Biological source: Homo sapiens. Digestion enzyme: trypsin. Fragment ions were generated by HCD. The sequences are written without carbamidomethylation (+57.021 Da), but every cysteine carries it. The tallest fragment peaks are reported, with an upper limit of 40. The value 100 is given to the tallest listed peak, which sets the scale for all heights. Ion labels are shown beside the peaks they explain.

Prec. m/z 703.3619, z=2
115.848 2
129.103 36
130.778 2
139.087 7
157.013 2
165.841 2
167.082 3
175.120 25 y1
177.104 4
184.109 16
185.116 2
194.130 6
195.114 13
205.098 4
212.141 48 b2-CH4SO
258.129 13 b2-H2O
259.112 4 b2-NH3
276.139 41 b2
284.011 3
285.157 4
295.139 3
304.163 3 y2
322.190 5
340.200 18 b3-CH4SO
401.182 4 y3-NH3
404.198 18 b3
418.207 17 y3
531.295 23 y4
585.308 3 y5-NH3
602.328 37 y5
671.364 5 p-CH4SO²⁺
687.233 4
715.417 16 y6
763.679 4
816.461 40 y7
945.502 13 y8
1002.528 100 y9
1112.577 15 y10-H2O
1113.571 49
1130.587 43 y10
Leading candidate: M[+15.9949]KQGETLALNER
Match confidence: high
Intensity explained: 74%; Bonds covered: 10 of 11; Precursor neutral mass: 1404.709 Da